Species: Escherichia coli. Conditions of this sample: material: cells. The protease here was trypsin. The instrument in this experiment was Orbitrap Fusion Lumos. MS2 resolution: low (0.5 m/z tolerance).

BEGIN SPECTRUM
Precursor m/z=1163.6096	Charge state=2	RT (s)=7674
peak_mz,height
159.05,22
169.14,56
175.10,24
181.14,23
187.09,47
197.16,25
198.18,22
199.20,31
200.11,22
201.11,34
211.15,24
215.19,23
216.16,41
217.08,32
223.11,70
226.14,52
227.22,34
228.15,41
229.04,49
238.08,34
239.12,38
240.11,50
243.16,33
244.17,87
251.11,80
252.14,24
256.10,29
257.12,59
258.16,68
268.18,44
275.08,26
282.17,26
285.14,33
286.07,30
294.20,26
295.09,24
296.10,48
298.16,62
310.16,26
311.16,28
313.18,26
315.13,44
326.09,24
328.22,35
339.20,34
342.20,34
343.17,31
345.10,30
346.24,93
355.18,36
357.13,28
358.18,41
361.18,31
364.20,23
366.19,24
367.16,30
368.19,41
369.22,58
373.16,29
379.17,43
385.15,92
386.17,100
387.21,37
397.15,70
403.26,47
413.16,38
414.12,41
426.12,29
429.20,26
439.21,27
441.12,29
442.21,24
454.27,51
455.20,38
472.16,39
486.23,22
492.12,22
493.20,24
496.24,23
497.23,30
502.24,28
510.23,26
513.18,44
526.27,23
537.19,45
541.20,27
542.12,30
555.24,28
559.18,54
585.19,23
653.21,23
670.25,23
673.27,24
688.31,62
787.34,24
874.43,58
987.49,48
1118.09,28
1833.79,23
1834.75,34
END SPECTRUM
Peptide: TDLGPASQEVDLIISVEGVQQK (99%)
Modifications: none
Chemical formula: C100H168N26O37
Share of listed intensity explained: 18%
Bond coverage: 9 of 21
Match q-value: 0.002
Measured neutral mass: 2325.205 Da
Stretches of unproven order: T1-A6, S7-I13, Q21-K22
Peak labels:
- y2, 275.08
- y3, 403.26
- y4, 502.24
- y5, 559.18
- y6, 688.31
- y7, 787.34
- y8, 874.43
- y9, 987.49
- b6, 555.24
- y2-H2O, 257.12
- y3-H2O, 385.15
- y5-H2O, 541.20
- y6-H2O, 670.25
- b4-H2O, 369.22
- b6-H2O, 537.19